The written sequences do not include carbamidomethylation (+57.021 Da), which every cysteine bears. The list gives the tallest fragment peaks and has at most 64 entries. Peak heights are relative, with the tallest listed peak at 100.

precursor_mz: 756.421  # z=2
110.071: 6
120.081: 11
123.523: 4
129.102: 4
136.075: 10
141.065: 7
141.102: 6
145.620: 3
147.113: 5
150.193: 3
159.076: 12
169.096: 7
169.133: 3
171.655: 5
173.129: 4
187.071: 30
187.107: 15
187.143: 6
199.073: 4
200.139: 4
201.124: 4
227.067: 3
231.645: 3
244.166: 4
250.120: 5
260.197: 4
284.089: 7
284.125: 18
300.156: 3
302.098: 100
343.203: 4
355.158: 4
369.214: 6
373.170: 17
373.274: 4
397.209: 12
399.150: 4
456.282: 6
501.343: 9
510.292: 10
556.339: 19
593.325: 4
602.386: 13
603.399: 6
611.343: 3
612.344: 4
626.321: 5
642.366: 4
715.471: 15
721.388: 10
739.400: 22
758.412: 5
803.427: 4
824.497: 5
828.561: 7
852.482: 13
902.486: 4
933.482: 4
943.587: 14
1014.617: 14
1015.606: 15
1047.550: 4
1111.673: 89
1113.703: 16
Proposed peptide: GEDVPADILTQILK, probability 99%
Formula: C67H114N16O23; Theoretical neutral mass: 1510.8243 Da; Matched intensity: 60%; Cleavages seen: 11 of 13
Marked peaks:
110.071: 6 <none>
120.081: 11 <none>
123.523: 4 <none>
129.102: 4 <y1-H2O>
136.075: 10 <none>
141.065: 7 <none>
141.102: 6 <PA-CO internal>
145.620: 3 <none>
147.113: 5 <y1>
150.193: 3 <none>
159.076: 12 <a2>
169.096: 7 <PA internal>
169.133: 3 <none>
171.655: 5 <none>
173.129: 4 <none>
187.071: 30 <b2>
187.107: 15 <none>
187.143: 6 <none>
199.073: 4 <none>
200.139: 4 <none>
201.124: 4 <none>
227.067: 3 <none>
231.645: 3 <none>
244.166: 4 <none>
250.120: 5 <none>
260.197: 4 <y2>
284.089: 7 <b3-H2O>
284.125: 18 <PAD internal>
300.156: 3 <ADI internal>
302.098: 100 <b3>
343.203: 4 <none>
355.158: 4 <none>
369.214: 6 <none>
373.170: 17 <none>
373.274: 4 <none>
397.209: 12 <PADI internal>
399.150: 4 <none>
456.282: 6 <ILTQ internal>
501.343: 9 <y4>
510.292: 10 <PADIL internal>
556.339: 19 <y10++>
593.325: 4 <none>
602.386: 13 <y5>
603.399: 6 <none>
611.343: 3 <PADILT internal>
612.344: 4 <none>
626.321: 5 <none>
642.366: 4 <none>
715.471: 15 <y6>
721.388: 10 <none>
739.400: 22 <none>
758.412: 5 <none>
803.427: 4 <none>
824.497: 5 <none>
828.561: 7 <y7>
852.482: 13 <none>
902.486: 4 <none>
933.482: 4 <none>
943.587: 14 <y8>
1014.617: 14 <y9>
1015.606: 15 <none>
1047.550: 4 <none>
1111.673: 89 <y10>
1113.703: 16 <none>

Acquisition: Sample origin: Rattus norvegicus. Digested with trypsin. The instrument was Orbitrap Exploris 480, and the fragmentation method was HCD.